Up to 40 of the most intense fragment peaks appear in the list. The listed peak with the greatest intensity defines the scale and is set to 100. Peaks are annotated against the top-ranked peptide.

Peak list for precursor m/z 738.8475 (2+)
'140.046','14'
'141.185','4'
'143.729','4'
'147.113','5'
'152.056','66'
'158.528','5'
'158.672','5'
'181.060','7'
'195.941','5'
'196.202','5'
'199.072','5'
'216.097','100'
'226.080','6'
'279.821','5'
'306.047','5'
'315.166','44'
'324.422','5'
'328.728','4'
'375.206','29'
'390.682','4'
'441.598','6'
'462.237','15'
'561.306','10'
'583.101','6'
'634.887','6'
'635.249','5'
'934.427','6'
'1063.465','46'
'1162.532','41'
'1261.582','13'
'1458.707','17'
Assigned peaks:
147.113: y1
375.206: y3
462.237: y4
561.306: y5
934.427: y8
1063.465: y9
1162.532: y10
1261.582: y11
216.097: b2
315.166: b3
199.072: b2-17
First choice: SQVVEEEDVSPMK (0.99)
Molecular formula: C61H101N15O25S | Theoretical neutral mass: 1475.6814 Da | Precursor mass error: -0.6 ppm | Share of listed intensity explained: 63% | Bond coverage: 8 of 12 | From protein: ATP-dependent Clp protease ATP-binding subunit clpX-like, mitochondrial (CELE_D2030.2, P90788) | Protein's organism: Caenorhabditis elegans | Precursor neutral mass: 1475.680 Da | Residues whose order the peaks leave open: S1-Q2, E6-D8, P11-M12

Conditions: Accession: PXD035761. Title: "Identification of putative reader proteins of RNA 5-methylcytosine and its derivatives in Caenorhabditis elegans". Sample origin: Caenorhabditis elegans. The protease here was trypsin. Data acquired on Q Exactive. These are deconvoluted peaks, so an ion of higher charge, the precursor included, can appear at its 1+ m/z.